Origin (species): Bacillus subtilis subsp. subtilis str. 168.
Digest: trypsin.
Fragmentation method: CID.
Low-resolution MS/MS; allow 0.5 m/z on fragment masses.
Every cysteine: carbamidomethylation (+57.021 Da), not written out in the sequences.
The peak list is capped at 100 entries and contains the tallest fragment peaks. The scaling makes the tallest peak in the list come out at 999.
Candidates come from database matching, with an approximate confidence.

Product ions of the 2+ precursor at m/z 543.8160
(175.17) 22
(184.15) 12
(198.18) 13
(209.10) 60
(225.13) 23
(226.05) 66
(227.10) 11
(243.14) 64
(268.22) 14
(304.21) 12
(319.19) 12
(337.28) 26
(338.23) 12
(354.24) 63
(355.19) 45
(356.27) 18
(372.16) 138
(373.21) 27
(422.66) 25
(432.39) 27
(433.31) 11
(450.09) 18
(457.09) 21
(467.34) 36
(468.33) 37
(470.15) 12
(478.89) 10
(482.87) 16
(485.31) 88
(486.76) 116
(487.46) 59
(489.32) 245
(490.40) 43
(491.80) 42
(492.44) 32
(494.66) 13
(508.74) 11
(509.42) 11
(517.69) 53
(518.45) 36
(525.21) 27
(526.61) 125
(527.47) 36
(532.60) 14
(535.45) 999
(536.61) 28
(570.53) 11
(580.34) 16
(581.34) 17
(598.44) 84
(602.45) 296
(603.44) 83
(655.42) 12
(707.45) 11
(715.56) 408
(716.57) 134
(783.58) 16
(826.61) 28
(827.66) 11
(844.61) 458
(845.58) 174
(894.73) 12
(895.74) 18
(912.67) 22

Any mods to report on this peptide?
Negative.

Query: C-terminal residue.
It is arginine (R).

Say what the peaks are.
y1 +R (175.17), y3 +KE (432.39), y4 +G (489.32), y5 +I (602.45), y6 +I (715.56), y7 +E (844.61), y8^2+ +K (486.76), b2 +NK (243.14), b3 +E (372.16), b4 +I (485.31), b5 +I (598.44), b8 +GKE (912.67), y7-18 (826.61), b2-18 (225.13), b2-17 (226.05), b3-18 (354.24), b4-18 (467.34), b4-17 (468.33), b3 M+1 (373.21), y4 M+1 (490.40), y5 M+1 (603.44), y6 M+1 (716.57), y7-18 M+1 (827.66), y7 M+1 (845.58)

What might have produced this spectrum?
NKEIIGKER
Estimated confidence: 99%
Close rivals: -

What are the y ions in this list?
y1, y3, y4, y5, y6, y7 and y8.